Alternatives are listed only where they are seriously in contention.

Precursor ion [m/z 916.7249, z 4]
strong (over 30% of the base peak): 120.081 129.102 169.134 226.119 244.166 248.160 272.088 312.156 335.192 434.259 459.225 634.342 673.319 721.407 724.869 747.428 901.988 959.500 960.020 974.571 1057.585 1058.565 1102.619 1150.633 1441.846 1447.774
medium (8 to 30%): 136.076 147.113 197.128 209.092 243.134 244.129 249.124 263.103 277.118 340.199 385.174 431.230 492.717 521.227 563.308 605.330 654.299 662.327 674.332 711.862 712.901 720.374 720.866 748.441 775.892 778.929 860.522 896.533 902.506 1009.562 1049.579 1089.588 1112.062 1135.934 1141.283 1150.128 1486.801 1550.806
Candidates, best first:
  DKGTM(ox)LGKIEFEGQPVDFVDPNKQNLIAEVSTK | confident
Formula: C161H259N41O54S | Precursor mass error: +5.5 ppm | Bond coverage: 17 of 32 | Protein match: Carbamoyl-phosphate synthase [ammonia], mitochondrial (CPS1, P31327) | Residues: 175-207 | Observed mass: 3662.870 Da | Stretches of unproven order: D1-K2, G3-L6, G7-G13, P15-V16, F18-V19, P21-K23, Q24-N25
Peak labels:
120.081 immonium F
129.102 y1-H2O
147.113 y1
226.119 b2-H2O
244.129 b2
248.160 y2
312.156 int(PVD)
335.192 y3
340.199 int(PNK)
385.174 b4-NH3
434.259 y4
459.225 int(PVDF)
563.308 y5
634.342 y6
662.327 b6
673.319 int(PVDFVD)
674.332 b12-H2O++
711.862 b13++
712.901 y13-NH3++
721.407 y13++
747.428 y7
775.892 b14++
778.929 y14++
860.522 y8
901.988 y16++
959.500 y17++
1102.619 y10

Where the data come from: Species: Homo sapiens. Sample details: clinical group: histologically normal; time: fetal; material: gut; extract: basic reversed-phase peptide fractionation; method: basic reversed-phase fractionation, LTQ Orbitrap Elite; fraction: 21. Peptides were produced with trypsin as the protease. Precursors were fragmented using HCD.